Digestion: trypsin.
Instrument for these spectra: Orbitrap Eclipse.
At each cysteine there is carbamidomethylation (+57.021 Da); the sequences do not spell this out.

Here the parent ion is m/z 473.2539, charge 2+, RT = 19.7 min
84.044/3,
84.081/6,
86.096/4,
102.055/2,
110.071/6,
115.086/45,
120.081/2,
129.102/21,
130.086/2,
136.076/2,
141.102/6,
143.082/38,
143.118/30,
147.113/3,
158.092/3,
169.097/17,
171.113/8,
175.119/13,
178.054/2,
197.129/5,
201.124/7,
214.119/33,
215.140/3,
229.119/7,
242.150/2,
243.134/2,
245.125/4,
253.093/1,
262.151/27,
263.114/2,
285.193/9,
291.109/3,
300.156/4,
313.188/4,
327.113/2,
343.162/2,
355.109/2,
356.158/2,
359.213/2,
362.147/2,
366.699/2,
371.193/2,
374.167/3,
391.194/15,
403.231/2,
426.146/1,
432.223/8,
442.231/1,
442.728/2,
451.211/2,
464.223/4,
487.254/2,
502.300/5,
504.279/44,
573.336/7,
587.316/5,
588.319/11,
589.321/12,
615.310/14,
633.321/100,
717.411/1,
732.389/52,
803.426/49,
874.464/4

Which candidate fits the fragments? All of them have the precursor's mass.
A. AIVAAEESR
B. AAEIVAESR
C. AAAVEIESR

C, that is, AAAVEIESR.

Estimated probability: 0.99
Identified fragments: 633.321: y5, 732.389: y6, 803.426: y7, 115.086: a2, 504.279: y4, 143.082: b2, 214.119: b3, 143.118: int. AV-CO, 262.151: y2, 391.194: y3, 615.310: y5-H2O, 175.119: y1, 285.193: a4, 171.113: int. AV, 201.124: int. VE-CO, 229.119: int. VE, 86.096: immonium L/I, 300.156: int. AVE, 313.188: b4, 874.464: y8, 245.125: y2-NH3, 158.092: y1-NH3, 374.167: y3-NH3, 84.044: immonium E-H2O, 215.140: int. EI-CO, 242.150: int. AAV, 371.193: int. AAVE, 366.699: y6 2+, 102.055: immonium E, 487.254: y4-NH3, 243.134: int. EI, 442.231: b5